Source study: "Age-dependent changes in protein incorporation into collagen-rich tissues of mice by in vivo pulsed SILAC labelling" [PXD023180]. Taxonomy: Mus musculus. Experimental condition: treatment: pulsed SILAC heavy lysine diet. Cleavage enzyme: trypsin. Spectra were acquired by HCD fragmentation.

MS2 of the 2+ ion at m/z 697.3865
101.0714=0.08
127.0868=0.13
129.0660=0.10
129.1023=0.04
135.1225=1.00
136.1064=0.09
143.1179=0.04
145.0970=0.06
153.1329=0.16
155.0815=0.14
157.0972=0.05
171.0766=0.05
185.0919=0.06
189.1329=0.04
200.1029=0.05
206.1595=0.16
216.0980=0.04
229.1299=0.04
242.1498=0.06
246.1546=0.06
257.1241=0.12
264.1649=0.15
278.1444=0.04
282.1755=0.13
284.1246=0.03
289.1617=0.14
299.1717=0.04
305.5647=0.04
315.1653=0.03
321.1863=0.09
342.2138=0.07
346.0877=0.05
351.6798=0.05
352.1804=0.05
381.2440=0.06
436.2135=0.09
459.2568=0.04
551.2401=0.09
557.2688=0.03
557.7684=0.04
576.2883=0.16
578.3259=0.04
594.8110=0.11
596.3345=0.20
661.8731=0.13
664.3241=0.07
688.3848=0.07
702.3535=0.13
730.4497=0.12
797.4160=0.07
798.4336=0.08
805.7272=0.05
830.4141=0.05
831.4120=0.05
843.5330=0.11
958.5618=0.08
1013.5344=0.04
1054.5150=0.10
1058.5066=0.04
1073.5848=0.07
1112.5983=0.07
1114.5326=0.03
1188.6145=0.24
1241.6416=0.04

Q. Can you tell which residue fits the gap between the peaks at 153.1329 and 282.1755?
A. Peak-to-peak difference 129.0426; matches glutamate (E), residue mass 129.0426.

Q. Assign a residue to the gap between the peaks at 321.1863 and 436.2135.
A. It works out to 115.0272, which fits aspartate (D) (residue mass 115.0269).

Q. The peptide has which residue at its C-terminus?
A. Lysine (K).

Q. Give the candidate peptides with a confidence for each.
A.
* AK(+6.02)DDDLK(+6.02)SQVEK(+6.02)	0.99

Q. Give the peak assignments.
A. [(101.0714, "Imm-Q"), (135.1225, "y1-H2O"), (136.1064, "y1-NH3"), (153.1329, "y1"), (189.1329, "b2-NH3"), (206.1595, "b2"), (216.0980, "internal SQ"), (264.1649, "y2-H2O"), (282.1755, "y2"), (315.1653, "internal SQV"), (321.1863, "b3"), (346.0877, "internal DDD"), (381.2440, "y3"), (436.2135, "b4"), (551.2401, "b5"), (578.3259, "y5-H2O"), (594.8110, "y10 2+"), (596.3345, "y5"), (661.8731, "y11 2+"), (664.3241, "b6"), (688.3848, "p-H2O 2+"), (730.4497, "y6"), (798.4336, "b7"), (843.5330, "y7"), (958.5618, "y8"), (1013.5344, "b9"), (1073.5848, "y9"), (1112.5983, "b10"), (1188.6145, "y10"), (1241.6416, "b11")]

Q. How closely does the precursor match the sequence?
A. From the calculated m/z, 697.3870, an error of -0.7 ppm follows.

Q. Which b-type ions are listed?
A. b2, b3, b4, b5, b6, b7, b9, b10 and b11.

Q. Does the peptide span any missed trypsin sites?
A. None present.

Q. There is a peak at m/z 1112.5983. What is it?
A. That peak, m/z 1112.5983, is b10: the first 10 residues (AKDDDLKSQV), charge 1+.